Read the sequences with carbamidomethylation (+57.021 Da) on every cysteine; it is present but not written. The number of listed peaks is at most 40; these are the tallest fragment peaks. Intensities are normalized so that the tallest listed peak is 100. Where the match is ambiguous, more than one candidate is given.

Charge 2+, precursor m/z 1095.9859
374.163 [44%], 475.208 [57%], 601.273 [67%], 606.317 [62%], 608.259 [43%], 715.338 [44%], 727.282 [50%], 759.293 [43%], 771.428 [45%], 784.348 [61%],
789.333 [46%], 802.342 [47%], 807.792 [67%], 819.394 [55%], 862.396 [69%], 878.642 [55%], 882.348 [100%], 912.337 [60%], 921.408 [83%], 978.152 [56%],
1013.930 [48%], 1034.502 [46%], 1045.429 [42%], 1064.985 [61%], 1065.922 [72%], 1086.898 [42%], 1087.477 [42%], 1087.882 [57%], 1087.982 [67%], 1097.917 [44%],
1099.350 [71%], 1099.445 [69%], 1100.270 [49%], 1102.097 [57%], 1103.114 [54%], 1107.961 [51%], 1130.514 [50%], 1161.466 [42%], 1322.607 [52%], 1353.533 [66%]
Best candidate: LLNADEYTLNYM(ox)EQNTDK (possible, 60%) / something unlisted (possible, 40%)
Measured neutral mass: 2189.957 Da
Explained peaks:
parent-17(2+) 13C 1087.982
b7 819.394
parent-17(2+) 1087.477

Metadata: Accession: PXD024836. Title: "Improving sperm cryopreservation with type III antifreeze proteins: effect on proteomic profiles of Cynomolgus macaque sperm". Peptides were generated by digestion with trypsin. The mass spectrometer was timsTOF Pro.